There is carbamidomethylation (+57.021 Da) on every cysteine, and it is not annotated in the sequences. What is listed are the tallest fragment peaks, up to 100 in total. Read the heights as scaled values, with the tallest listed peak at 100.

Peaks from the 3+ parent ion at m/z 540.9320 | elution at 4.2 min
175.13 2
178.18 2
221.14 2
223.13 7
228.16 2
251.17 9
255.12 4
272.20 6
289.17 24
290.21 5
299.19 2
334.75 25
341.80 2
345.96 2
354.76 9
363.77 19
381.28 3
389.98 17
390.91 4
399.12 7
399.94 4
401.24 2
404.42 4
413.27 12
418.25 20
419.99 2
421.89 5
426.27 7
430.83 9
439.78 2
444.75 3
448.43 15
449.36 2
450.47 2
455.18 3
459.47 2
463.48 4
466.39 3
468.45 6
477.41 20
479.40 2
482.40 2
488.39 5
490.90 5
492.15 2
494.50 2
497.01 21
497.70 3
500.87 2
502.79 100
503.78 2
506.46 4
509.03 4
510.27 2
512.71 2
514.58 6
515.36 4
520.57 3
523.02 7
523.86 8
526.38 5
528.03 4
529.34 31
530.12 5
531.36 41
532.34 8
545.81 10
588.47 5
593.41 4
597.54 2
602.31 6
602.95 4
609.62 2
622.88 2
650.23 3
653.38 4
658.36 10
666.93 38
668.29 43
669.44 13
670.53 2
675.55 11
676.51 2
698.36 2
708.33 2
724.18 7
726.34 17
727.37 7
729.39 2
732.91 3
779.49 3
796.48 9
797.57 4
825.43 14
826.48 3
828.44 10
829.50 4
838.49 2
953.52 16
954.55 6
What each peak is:
  175.13 y1
  255.12 b2-NH3
  289.17 y2
  334.75 y5++
  354.76 b6-H2O++
  363.77 b6++
  381.28 a3
  389.98 y6-H2O++
  413.27 b7++
  418.25 y3
  448.43 y7++
  477.41 b8++
  502.79 y12+++
  531.36 y4
  532.34 y4 iso1
  545.81 b9++
  602.31 b10++
  666.93 b11++
  668.29 y5
  669.44 y5 iso1
  675.55 y11++
  726.34 b6
  727.37 b6 iso1
  796.48 y6
  797.57 y6 iso1
  825.43 b7
  826.48 b7 iso1
  953.52 b8
  954.55 b8 iso1
Sequence: DRHTSEVQHLENR [near certain, 99%]
Chemical formula: C65H105N25O24
Monoisotopic mass: 1619.7764 Da
Precursor error: -1.4 ppm
Matched intensity: 62%
Protein match: Uncharacterized protein (Tb10.6k15.1920, Q38AB0)
Taxon: Trypanosoma brucei
Measured neutral mass: 1619.774 Da

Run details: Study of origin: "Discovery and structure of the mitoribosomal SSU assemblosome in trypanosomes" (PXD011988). Taxon: Trypanosoma brucei brucei TREU927. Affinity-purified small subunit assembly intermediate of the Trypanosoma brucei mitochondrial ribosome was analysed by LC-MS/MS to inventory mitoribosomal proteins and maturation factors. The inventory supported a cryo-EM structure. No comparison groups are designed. Sample details: strain: TREU927; material: affinity-purified mitoribosomal small subunit assembly intermediate. Protein cleavage by trypsin. Note that the instrument was LTQ Orbitrap Elite. Fragments were measured at unit resolution, so match them within 0.5 m/z.